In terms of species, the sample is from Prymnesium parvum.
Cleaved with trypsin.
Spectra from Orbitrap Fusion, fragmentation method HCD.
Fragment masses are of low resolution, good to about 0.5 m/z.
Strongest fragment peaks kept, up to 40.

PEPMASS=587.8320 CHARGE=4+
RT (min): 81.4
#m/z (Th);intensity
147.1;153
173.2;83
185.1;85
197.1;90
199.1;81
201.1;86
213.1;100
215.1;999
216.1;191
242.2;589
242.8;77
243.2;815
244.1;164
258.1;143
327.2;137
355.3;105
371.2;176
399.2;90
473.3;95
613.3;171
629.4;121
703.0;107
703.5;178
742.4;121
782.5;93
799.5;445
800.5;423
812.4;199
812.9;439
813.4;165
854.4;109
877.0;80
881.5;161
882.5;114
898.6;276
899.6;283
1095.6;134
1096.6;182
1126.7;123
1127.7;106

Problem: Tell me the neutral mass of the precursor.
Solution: It is 2347.299 Da, since (m/z − 1.00728) × 4 gives that value.

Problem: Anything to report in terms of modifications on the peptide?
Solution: No reportable modification.

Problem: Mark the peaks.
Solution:
- y1 +K, 147.1
- y4 +PTQ, 473.3
- y5 +R, 629.4
- y6 +I, 742.4
- y7 +G, 799.5
- y8 +V, 898.6
- y10 +DI, 1126.7
- y11²⁺ +V, 613.3
- y15²⁺, 812.9
- y20³⁺, 703.0
- b2 +IE, 243.2
- b4 +AG, 371.2
- b5²⁺ +I, 242.8
- y2-NH3, 258.1
- y7-NH3, 782.5
- y8-NH3, 881.5
- a2, 215.1
- y8-NH3 iso1, 882.5
- y10 iso1, 1127.7

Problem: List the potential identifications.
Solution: IEAGIIKPGDEVDIVGIRPTQK 0.99

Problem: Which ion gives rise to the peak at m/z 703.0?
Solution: m/z 703.0, ion y20³⁺, the last 20 residues (AGIIKPGDEVDIVGIRPTQK), charge 3+.

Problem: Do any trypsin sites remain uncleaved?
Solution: The peptide contains none.

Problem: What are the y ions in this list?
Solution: y1, y4, y5, y6, y7, y8, y10, y11, y15 and y20.

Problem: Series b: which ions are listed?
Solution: b2, b4 and b5.